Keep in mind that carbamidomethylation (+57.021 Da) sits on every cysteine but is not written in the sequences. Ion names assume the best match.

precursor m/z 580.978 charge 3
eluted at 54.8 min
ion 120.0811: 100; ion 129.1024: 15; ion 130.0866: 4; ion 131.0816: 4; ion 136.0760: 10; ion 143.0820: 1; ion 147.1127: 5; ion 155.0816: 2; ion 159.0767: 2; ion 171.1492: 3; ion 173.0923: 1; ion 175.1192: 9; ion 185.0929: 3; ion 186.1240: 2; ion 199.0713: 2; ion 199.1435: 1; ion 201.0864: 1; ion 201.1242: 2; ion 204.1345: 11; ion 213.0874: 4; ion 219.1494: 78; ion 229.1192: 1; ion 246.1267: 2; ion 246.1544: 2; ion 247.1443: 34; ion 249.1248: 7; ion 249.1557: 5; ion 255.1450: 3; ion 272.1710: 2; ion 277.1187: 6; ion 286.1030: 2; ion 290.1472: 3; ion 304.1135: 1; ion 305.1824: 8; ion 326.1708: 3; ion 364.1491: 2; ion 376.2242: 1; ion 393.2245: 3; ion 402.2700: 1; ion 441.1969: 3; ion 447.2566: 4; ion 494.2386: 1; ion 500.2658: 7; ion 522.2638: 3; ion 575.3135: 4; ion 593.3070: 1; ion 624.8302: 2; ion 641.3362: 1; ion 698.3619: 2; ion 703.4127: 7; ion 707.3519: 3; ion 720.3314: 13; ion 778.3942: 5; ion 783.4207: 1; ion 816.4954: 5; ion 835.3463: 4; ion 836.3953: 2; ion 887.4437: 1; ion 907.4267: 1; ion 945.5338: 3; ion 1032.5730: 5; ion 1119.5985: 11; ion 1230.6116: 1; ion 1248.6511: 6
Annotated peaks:
| m/z | ion |
|---|---|
| 147.1127 | y(1) |
| 204.1345 | y(2) |
| 305.1824 | y(3) |
| 376.2242 | y(4) |
| 447.2566 | y(5) |
| 575.3135 | y(6) |
| 703.4127 | y(7) |
| 816.4954 | y(8) |
| 945.5338 | y(9) |
| 1032.5730 | y(10) |
| 1119.5985 | y(11) |
| 1248.6511 | y(12) |
| 624.8302 | y(12)^2+ |
| 698.3619 | y(13)^2+ |
| 247.1443 | b(2) |
| 129.1024 | y(1)-18 |
| 130.0866 | y(1)-17 |
| 186.1240 | y(2)-18 |
| 1230.6116 | y(12)-18 |
| 907.4267 | b(8)-18 |
| 219.1494 | a(2) |
| 131.0816 | int(TG-28) |
| 143.0820 | int(AA) |
| 155.0816 | int(AT-18) |
| 159.0767 | int(TG) |
| 171.1492 | int(VV-28) |
| 173.0923 | int(AT) |
| 199.1435 | int(VV) |
| 249.1248 | int(FE-28) |
| 277.1187 | int(FE) |
| 286.1030 | int(ESS-18) |
| 304.1135 | int(ESS) |
| 364.1491 | int(FES) |
| 120.0811 | immonium F |
Proposed peptides:
1) FVVFESSELKQAATGK, very high
Elemental formula: C79H125N19O25
Calculated monoisotopic mass: 1739.9094 Da
Share of listed intensity explained: 77%
Cleavages seen: 14 of 15
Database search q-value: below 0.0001
Observed mass: 1739.912 Da
Order not fixed by the main ion series: F1-V2

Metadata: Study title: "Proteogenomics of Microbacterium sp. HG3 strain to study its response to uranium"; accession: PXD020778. Source species: Microbacterium sp. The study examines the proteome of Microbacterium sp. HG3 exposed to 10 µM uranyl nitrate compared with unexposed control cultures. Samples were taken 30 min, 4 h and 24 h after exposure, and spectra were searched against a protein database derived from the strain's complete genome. Experimental condition: strain: HG3. Digest: trypsin. For these measurements the instrument was Q Exactive HF.